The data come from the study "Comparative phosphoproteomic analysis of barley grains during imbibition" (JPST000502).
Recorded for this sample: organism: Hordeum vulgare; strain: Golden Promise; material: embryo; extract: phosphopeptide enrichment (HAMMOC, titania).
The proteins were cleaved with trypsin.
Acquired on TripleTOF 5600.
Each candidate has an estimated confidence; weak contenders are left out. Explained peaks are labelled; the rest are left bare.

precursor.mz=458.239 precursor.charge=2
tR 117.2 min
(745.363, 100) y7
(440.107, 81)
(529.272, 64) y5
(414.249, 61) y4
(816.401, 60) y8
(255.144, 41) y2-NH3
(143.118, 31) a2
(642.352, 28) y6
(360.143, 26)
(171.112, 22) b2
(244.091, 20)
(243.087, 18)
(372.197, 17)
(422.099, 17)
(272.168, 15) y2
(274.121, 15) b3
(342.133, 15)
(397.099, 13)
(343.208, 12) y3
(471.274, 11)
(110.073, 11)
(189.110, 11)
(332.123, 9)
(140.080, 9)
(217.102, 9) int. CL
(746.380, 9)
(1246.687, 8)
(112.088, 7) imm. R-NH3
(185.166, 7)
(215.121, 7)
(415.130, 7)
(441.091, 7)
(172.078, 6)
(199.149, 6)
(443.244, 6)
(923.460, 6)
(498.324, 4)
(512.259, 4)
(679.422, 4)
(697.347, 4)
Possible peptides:
* VACLDAAPR - firm, 99%
Chemical formula: C38H66N12O12S; Matched intensity: 58%; Bonds covered: 7 of 8; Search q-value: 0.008